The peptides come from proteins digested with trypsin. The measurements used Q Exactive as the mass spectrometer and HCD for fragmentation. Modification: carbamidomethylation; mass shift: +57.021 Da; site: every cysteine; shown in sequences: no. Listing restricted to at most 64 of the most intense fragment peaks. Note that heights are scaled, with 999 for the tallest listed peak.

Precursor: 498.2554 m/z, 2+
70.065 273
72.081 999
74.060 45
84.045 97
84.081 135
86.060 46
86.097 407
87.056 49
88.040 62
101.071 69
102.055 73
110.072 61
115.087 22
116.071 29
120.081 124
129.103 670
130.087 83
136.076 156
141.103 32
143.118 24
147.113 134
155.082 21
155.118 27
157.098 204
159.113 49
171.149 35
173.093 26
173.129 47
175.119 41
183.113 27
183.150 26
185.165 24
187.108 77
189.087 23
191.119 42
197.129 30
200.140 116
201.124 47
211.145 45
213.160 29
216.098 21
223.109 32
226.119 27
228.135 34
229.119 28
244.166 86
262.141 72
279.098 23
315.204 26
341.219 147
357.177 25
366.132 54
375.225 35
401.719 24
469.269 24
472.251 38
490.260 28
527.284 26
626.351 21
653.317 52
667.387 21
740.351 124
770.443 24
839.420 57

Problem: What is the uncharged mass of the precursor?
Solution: First m/z − 1.00728, then × 2: 994.496 Da.

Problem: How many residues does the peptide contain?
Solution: Residue count: 9.

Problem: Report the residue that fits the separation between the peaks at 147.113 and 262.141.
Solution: The two peaks differ by 115.028; this matches aspartate (D), residue mass 115.027.

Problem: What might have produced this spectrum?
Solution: {"GVVSYDLDK": "99%"}

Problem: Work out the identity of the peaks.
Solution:
  72.081 imm V
  129.103 a2
  86.097 imm L/I
  157.098 b2
  136.076 imm Y
  84.081 imm K-17
  147.113 y1
  740.351 y6
  130.087 y1-17
  187.108 int. VS
  262.141 y2
  88.040 imm D
  839.420 y7
  366.132 int. SYD
  653.317 y5
  159.113 int. VS-28
  201.124 int. DL-28
  375.225 y3
  229.119 int. DL
  279.098 int. YD
Probable second peptide in the scan: VQEVEANVVADPPK, 3+, precursor 498.93. Ions: b2 228.135, y2 244.166, y3 341.219, b3 357.177, y5 527.284, y6 626.351